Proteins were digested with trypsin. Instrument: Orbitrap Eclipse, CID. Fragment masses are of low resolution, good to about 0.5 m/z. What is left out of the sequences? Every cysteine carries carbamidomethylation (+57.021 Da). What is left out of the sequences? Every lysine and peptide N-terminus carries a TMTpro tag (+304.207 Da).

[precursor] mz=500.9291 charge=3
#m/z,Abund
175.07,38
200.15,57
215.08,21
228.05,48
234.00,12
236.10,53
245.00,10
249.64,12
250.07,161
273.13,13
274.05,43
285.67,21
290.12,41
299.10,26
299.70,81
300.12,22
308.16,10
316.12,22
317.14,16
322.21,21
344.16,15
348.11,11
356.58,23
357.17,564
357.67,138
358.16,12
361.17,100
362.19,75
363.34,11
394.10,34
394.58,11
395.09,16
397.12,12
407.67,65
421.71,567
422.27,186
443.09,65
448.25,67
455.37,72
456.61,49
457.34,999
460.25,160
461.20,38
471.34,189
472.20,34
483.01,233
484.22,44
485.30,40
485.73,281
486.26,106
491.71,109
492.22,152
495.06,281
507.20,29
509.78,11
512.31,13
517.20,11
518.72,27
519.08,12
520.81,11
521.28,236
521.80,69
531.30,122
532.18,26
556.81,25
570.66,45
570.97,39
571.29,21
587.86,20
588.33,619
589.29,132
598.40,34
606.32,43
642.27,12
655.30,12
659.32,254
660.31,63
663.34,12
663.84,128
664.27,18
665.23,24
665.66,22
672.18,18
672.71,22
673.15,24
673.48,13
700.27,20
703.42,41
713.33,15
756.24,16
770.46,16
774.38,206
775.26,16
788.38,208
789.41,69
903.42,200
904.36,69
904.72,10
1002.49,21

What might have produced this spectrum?
GHVDEAGAVADR, high

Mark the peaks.
y_1+ at 175.07; b_2++ at 250.07; y_2+ at 290.12; b_3++ at 299.70; b_4++ at 357.17; y_3+ at 361.17; b_5++ at 421.71; b_6++ at 457.34; y_4+ at 460.25; y_4+ iso1 at 461.20; a_2+ at 471.34; b_7++ at 485.73; precursor-H2O+++ at 495.06; b_8++ at 521.28; y_5+ at 531.30; y_5+ iso1 at 532.18; y_6+ at 588.33; y_6+ iso1 at 589.29; b_3+ at 598.40; b_10++ at 606.32; y_7+ at 659.32; y_7+ iso1 at 660.31; b_11++ at 663.84; y_8+ at 788.38; y_8+ iso1 at 789.41; y_9+ at 903.42; y_9+ iso1 at 904.36; y_10+ at 1002.49

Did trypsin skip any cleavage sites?
No missed sites.